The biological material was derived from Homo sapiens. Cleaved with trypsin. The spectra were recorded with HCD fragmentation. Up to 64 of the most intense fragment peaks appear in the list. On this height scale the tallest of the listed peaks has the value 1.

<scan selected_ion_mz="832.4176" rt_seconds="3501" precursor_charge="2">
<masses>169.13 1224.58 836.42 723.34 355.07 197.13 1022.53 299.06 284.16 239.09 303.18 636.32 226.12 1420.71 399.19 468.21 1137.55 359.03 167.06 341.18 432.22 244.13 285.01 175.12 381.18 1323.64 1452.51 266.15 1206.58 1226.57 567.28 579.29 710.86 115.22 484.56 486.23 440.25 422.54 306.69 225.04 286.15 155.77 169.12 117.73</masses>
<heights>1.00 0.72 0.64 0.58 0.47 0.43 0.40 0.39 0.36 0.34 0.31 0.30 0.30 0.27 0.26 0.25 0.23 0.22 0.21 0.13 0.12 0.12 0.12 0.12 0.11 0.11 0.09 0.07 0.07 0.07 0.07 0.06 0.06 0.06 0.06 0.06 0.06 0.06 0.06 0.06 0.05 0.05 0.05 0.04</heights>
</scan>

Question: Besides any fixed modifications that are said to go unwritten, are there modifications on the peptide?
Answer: Yes (carbamylation on the N-terminus).

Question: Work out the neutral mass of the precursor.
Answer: The expression (m/z − 1.00728) × 2 evaluates to 1662.821 Da.

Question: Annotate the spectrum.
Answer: {"int(PV-CO)": 169.13, "y1": 175.12, "int(PV)": 197.13, "b2-H2O": 226.12, "b2": 244.13, "int(PVS-H2O)": 266.15, "int(PVS)": 284.16, "y2-NH3": 286.15, "y2": 303.18, "b3": 341.18, "int(PVSD)": 399.19, "y3": 432.22, "b4": 440.25, "y4": 579.29, "y5": 636.32, "y13^2": 710.86, "y6": 723.34, "y7": 836.42, "y9": 1022.53, "y10": 1137.55, "y11-H2O": 1206.58, "y11": 1224.58, "y12": 1323.64, "y13": 1420.71}

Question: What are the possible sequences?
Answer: (+43.01)-SLPVSDSVLSGFEQR
How sure: firm

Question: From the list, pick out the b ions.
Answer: b2, b3 and b4.

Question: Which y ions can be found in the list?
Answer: y1, y2, y3, y4, y5, y6, y7, y9, y10, y11, y12 and y13.